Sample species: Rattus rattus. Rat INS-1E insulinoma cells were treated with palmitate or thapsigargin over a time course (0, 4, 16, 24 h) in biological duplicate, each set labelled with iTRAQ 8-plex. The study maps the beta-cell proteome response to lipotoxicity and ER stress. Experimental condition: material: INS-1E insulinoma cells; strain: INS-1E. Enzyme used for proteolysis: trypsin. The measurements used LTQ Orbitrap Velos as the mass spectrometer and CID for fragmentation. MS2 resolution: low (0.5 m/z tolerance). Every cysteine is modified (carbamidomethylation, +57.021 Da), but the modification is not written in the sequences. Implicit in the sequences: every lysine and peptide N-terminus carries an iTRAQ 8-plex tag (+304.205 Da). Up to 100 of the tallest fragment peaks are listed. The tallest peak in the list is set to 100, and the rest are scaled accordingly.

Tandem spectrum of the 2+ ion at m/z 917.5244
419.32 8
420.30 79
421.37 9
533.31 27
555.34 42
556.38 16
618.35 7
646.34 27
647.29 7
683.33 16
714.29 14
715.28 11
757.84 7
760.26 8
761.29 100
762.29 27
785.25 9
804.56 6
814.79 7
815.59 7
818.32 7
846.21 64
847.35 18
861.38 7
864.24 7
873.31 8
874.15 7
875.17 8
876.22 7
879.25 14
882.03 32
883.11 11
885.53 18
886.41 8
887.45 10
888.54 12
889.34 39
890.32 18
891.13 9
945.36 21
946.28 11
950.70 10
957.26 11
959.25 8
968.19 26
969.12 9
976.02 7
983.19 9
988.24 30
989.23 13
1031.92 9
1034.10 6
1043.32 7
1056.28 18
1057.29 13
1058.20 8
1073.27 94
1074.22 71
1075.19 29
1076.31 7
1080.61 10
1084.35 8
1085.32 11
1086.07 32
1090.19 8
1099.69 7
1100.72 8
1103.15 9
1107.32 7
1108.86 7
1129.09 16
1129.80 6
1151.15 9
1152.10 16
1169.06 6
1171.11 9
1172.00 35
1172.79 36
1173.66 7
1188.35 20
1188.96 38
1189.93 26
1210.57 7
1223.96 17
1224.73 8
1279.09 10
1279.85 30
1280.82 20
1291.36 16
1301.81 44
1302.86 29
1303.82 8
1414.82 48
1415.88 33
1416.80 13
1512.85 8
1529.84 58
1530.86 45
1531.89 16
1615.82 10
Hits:
#1 DILDQVYQPLAVR (prob. 99%)
PTMs: only the fixed ones
Formula: C76[13C]7H136N21[15N]O24
Theoretical neutral mass: 1833.0303 Da
Precursor error: +2.1 ppm
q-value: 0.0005
Fragment assignments: b(1) (420.30), b(1) M+1 (421.37), b(2) (533.31), y(5) (555.34), y(5) M+1 (556.38), a(3) (618.35), b(3) (646.34), b(3) M+1 (647.29), y(6) (683.33), b(4) (761.29), b(4) M+1 (762.29), y(7) (846.21), y(7) M+1 (847.35), a(5) (861.38), b(5) (889.34), b(5) M+1 (890.32), y(8) (945.36), y(8) M+1 (946.28), y(9) (1073.27), y(9) M+1 (1074.22), b(8) (1279.85), b(8) M+1 (1280.82), y(11) (1301.81), y(11) M+1 (1302.86), y(12) (1414.82), y(12) M+1 (1415.88)